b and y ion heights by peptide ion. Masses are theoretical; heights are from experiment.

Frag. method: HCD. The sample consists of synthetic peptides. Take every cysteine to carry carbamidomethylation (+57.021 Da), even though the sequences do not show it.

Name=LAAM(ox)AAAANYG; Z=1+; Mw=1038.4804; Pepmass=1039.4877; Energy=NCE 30
> 256.166 ... 369 <b3>
> 403.201 ... 599 <b4>
> 474.238 ... 876 <b5>
> 545.275 ... 999 <b6>
> 616.312 ... 845 <b7>
> 687.349 ... 461 <b8>
> 801.392 ... 215 <b9>
> 964.456 ... 277 <b10>
$$$$

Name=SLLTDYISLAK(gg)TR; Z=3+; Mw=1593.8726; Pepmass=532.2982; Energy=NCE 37
> 175.119 ... 50 <y1>
> 201.123 ... 270 <b2>
> 276.167 ... 90 <y2>
> 295.174 ... 10 <y4++>
> 314.207 ... 30 <b3>
> 351.716 ... 10 <y5++>
> 415.255 ... 10 <b4>
> 518.305 ... 200 <y3>
> 530.282 ... 30 <b5>
> 533.306 ... 10 <y8++>
> 589.342 ... 509 <y4>
> 693.345 ... 30 <b6>
> 702.426 ... 240 <y5>
> 789.458 ... 999 <y6>
> 902.542 ... 230 <y7>
> 1065.605 ... 80 <y8>
> 1180.632 ... 90 <y9>
> 1281.680 ... 20 <y10>
$$$$

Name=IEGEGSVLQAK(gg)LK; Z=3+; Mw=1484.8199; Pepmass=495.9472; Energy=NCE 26
> 147.113 ... 300 <y1>
> 243.134 ... 350 <b2>
> 260.197 ... 170 <y2>
> 351.219 ... 140 <y5++>
> 407.761 ... 240 <y6++>
> 457.295 ... 170 <y7++>
> 502.335 ... 370 <y3>
> 573.251 ... 100 <b6>
> 573.372 ... 989 <y4>
> 593.843 ... 370 <y10++>
> 613.822 ... 549 <b11++>
> 622.354 ... 430 <y11++>
> 672.320 ... 559 <b7>
> 701.430 ... 999 <y5>
> 785.404 ... 110 <b8>
> 814.515 ... 619 <y6>
$$$$

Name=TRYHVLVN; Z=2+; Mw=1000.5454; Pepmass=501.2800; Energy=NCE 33
> 133.061 ... 280 <y1>
> 232.129 ... 210 <y2>
> 258.156 ... 30 <b2>
> 279.643 ... 350 <b4++>
> 329.177 ... 869 <b5++>
> 345.213 ... 20 <y3>
> 385.719 ... 539 <b6++>
> 435.253 ... 70 <b7++>
> 558.278 ... 999 <b4>
> 657.347 ... 749 <b5>
> 770.431 ... 480 <b6>
> 869.499 ... 70 <b7>
$$$$

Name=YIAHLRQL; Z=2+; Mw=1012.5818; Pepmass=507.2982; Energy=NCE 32
> 132.102 ... 60 <y1>
> 243.129 ... 20 <b4++>
> 277.155 ... 210 <b2>
> 333.706 ... 290 <y5++>
> 348.192 ... 30 <b3>
> 369.224 ... 360 <y6++>
> 377.722 ... 20 <b6++>
> 416.262 ... 120 <y3>
> 425.767 ... 110 <y7++>
> 441.751 ... 20 <b7++>
> 485.251 ... 30 <b4>
> 529.346 ... 280 <y4>
> 598.335 ... 10 <b5>
> 666.405 ... 320 <y5>
> 737.442 ... 999 <y6>
> 754.436 ... 10 <b6>
> 850.526 ... 70 <y7>
$$$$

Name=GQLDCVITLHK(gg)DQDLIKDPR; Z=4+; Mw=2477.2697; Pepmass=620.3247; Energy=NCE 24
> 175.119 ... 10 <y1>
> 186.087 ... 450 <b2>
> 272.172 ... 999 <y2>
> 299.171 ... 70 <b3>
> 387.199 ... 10 <y3>
> 414.198 ... 10 <b4>
> 493.595 ... 20 <y11+++>
> 564.972 ... 20 <y13+++>
> 602.667 ... 30 <y14+++>
> 671.360 ... 20 <y10++>
> 673.297 ... 20 <b6>
> 689.034 ... 110 <y16+++>
> 727.376 ... 250 <y17+++>
> 736.376 ... 90 <b18+++>
> 739.889 ... 70 <y11++>
> 747.872 ... 50 <b12++>
> 765.070 ... 609 <y18+++>
> 796.431 ... 30 <y12++>
> 811.901 ... 40 <b13++>
> 846.955 ... 80 <y13++>
> 903.497 ... 90 <y14++>
> 925.957 ... 20 <b15++>
> 953.031 ... 40 <y15++>
> 982.499 ... 20 <b16++>
$$$$

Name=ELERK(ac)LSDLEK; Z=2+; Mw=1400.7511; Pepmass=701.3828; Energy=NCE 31
> 147.113 ... 430 <y1>
> 243.134 ... 40 <b2>
> 276.155 ... 230 <y2>
> 389.239 ... 250 <y3>
> 504.266 ... 80 <y4>
> 507.267 ... 70 <b8++>
> 515.798 ... 60 <y8++>
> 591.298 ... 120 <y5>
> 636.862 ... 50 <y10++>
> 698.383 ... 30 <b5>
> 704.383 ... 40 <y6>
> 811.467 ... 130 <b6>
> 898.499 ... 120 <b7>
> 1013.526 ... 999 <b8>
> 1126.610 ... 350 <b9>
> 1255.653 ... 440 <b10>
$$$$

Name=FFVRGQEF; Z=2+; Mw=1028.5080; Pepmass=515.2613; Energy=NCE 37
> 166.086 ... 450 <y1>
> 295.144 ... 130 <b2>
> 394.213 ... 20 <b3>
> 550.314 ... 60 <b4>
> 607.335 ... 60 <b5>
> 636.310 ... 160 <y5>
> 735.378 ... 999 <y6>
> 864.436 ... 200 <b7>
> 882.447 ... 410 <y7>
$$$$

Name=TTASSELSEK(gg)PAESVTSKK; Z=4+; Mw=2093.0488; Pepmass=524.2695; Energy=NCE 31
> 147.113 ... 170 <y1>
> 203.103 ... 410 <b2>
> 232.147 ... 40 <y4++>
> 275.208 ... 50 <y2>
> 281.682 ... 40 <y5++>
> 325.198 ... 140 <y6++>
> 362.240 ... 140 <y3>
> 463.287 ... 549 <y4>
> 468.916 ... 100 <y12+++>
> 473.764 ... 440 <y9++>
> 506.611 ... 90 <y13+++>
> 562.356 ... 140 <y5>
> 577.246 ... 130 <b6>
> 578.635 ... 60 <y15+++>
> 594.833 ... 490 <y10++>
> 607.646 ... 170 <y16+++>
> 649.388 ... 350 <y6>
> 659.354 ... 190 <y11++>
> 665.008 ... 50 <y18+++>
> 702.870 ... 999 <y12++>
> 759.412 ... 589 <y13++>
> 778.430 ... 240 <y7>
> 823.933 ... 190 <y14++>
> 849.468 ... 160 <y8>
> 867.449 ... 400 <y15++>
> 910.965 ... 390 <y16++>
> 946.520 ... 779 <y9>
> 1188.658 ... 50 <y10>
$$$$

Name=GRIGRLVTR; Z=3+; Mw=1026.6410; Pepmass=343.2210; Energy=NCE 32
> 175.119 ... 654 <y1>
> 214.130 ... 272 <b2>
> 270.672 ... 418 <b5++>
> 276.167 ... 527 <y2>
> 322.714 ... 36 <y5++>
> 327.214 ... 254 <b3>
> 351.224 ... 563 <y6++>
> 375.235 ... 581 <y3>
> 376.748 ... 91 <b7++>
> 384.235 ... 145 <b4>
> 407.767 ... 999 <y7++>
> 427.272 ... 73 <b8++>
> 488.319 ... 363 <y4>
$$$$

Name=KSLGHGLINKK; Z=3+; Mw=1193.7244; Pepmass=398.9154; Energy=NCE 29
> 147.113 ... 280 <y1>
> 262.153 ... 80 <b5++>
> 290.664 ... 110 <b6++>
> 389.251 ... 180 <y3>
> 405.253 ... 120 <y7++>
> 433.764 ... 300 <y8++>
> 490.306 ... 130 <y9++>
> 502.335 ... 200 <y4>
> 524.817 ... 230 <b10++>
> 533.822 ... 999 <y10++>
> 615.419 ... 120 <y5>
> 672.440 ... 360 <y6>
> 693.404 ... 80 <b7>
> 866.521 ... 110 <y8>
> 920.531 ... 70 <b9>
$$$$

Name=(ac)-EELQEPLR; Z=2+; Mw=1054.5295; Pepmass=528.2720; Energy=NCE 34
> 175.119 ... 440 <y1>
> 288.203 ... 50 <y2>
> 301.103 ... 480 <b2>
> 321.682 ... 20 <y5++>
> 378.224 ... 20 <y6++>
> 385.256 ... 889 <y3>
> 414.187 ... 90 <b3>
> 514.298 ... 619 <y4>
> 642.357 ... 999 <y5>
> 755.441 ... 400 <y6>
> 884.484 ... 330 <y7>
$$$$

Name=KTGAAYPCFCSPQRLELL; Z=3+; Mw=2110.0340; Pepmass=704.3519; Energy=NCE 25
> 132.102 ... 200 <y1>
> 245.186 ... 350 <y2>
> 358.208 ... 20 <b4>
> 374.229 ... 20 <y3>
> 425.200 ... 30 <b8++>
> 429.246 ... 40 <b5>
> 434.766 ... 110 <y7++>
> 478.282 ... 30 <y8++>
> 498.734 ... 50 <b9++>
> 558.298 ... 10 <y9++>
> 578.749 ... 60 <b10++>
> 592.309 ... 270 <b6>
> 622.265 ... 50 <b11++>
> 643.414 ... 20 <y5>
> 689.362 ... 20 <b7>
> 760.373 ... 90 <y12++>
> 771.472 ... 20 <y6>
> 812.872 ... 90 <b14++>
> 849.392 ... 110 <b8>
> 868.525 ... 240 <y7>
> 869.414 ... 120 <b15++>
> 933.935 ... 999 <b16++>
> 955.557 ... 140 <y8>
> 990.477 ... 430 <b17++>
> 991.977 ... 60 <y17++>
> 996.461 ... 60 <b9>
> 1115.588 ... 80 <y9>
> 1156.491 ... 30 <b10>
> 1243.523 ... 20 <b11>
$$$$

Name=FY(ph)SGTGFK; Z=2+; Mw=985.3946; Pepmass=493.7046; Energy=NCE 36
> 147.113 ... 490 <y1>
> 294.181 ... 300 <y2>
> 351.203 ... 400 <y3>
> 391.105 ... 370 <b2>
> 452.250 ... 180 <y4>
> 478.137 ... 90 <b3>
> 509.272 ... 220 <y5>
> 535.159 ... 30 <b4>
> 596.304 ... 999 <y6>
> 693.228 ... 50 <b6>
> 839.333 ... 549 <y7>
$$$$